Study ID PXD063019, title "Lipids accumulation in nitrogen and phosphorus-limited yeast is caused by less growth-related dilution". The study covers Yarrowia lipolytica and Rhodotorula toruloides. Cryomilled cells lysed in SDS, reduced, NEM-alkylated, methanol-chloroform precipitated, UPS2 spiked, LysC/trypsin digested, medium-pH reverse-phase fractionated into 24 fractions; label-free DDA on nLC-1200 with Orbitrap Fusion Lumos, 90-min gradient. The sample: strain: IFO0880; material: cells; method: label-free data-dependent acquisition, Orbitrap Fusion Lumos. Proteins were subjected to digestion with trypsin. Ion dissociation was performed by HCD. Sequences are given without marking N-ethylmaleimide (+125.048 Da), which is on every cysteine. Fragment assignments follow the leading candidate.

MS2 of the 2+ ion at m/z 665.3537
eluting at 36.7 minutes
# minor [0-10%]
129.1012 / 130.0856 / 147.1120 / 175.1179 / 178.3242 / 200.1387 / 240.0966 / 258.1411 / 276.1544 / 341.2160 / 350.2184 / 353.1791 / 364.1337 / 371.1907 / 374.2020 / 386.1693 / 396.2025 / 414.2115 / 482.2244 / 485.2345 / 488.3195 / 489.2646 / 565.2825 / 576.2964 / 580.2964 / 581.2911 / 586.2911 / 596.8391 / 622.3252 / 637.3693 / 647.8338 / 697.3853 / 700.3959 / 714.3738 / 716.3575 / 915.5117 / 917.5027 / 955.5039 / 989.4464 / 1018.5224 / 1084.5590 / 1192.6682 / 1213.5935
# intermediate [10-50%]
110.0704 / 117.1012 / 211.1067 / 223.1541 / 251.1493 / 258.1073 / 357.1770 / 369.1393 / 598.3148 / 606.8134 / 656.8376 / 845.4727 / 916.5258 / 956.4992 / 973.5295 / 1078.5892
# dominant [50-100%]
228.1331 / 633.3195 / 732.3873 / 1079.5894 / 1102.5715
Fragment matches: 147.1120 -> y1 +K, 276.1544 -> y2 +E, 489.2646 -> y5 +GGV, 576.2964 -> y6 +S, 633.3195 -> y7 +G, 732.3873 -> y8 +V, 845.4727 -> y9 +L, 973.5295 -> y10 +Q, 1102.5715 -> y11 +E, 228.1331 -> b2 +VQ, 357.1770 -> b3 +E, 485.2345 -> b4 +Q, 598.3148 -> b5 +L, 697.3853 -> b6 +V, 129.1012 -> y1-H2O, 130.0856 -> y1-NH3, 258.1411 -> y2-H2O, 714.3738 -> y8-H2O, 956.4992 -> y10-NH3, 1084.5590 -> y11-H2O, 1213.5935 -> y12-NH3, 606.8134 -> y12-H2O²⁺, 211.1067 -> b2-NH3, 581.2911 -> b5-NH3, 200.1387 -> a2, 656.8376 -> parent-NH3²⁺, 240.0966 -> internal-QE-H2O, 258.1073 -> internal-QE, 341.2160 -> internal-QLV, 353.1791 -> internal-EQL-H2O, 371.1907 -> internal-EQL
Potential peptides: {"VQEQLVGSGGVEK": "99%"}
Chemical formula: C56H96N16O21
Precursor mass error: -0.6 ppm
Backbone bonds with an ion: 9 of 12
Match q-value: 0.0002
Observed mass: 1328.693 Da
Order taken from the database: V1-Q2, G9-V11